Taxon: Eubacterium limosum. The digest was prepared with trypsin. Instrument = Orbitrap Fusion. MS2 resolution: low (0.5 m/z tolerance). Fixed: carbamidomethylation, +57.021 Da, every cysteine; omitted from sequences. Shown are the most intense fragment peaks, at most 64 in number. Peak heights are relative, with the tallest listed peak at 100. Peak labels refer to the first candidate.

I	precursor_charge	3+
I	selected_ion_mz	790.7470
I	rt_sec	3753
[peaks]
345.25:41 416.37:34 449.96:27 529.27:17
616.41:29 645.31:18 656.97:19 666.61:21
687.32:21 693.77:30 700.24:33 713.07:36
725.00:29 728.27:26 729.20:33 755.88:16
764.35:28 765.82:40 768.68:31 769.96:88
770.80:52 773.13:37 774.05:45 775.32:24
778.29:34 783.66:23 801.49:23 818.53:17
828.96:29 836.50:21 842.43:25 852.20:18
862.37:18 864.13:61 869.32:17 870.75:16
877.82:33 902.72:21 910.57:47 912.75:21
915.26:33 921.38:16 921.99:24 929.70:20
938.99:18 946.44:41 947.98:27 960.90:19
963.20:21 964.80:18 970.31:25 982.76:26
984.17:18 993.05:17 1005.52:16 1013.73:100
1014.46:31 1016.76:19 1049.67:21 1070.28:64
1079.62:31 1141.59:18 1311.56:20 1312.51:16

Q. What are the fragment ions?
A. y3 (345.25), y4 (416.37), y5 (529.27), y6 (616.41), y7 (687.32), y8 (818.53), y9 (946.44), b6 (645.31), b13 (1311.56), b14(2+) (713.07), b17(2+) (877.82), b18(2+) (921.38), b20(2+) (1013.73), y8-NH3 (801.49), b16(2+) or a9 (842.43), b21(2+) or b11 (1070.28), b13 iso1 (1312.51)

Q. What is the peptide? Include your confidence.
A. NVACSIGAPEAQLIQMASLALGR [99%]

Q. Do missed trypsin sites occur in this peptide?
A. Missed sites: 0.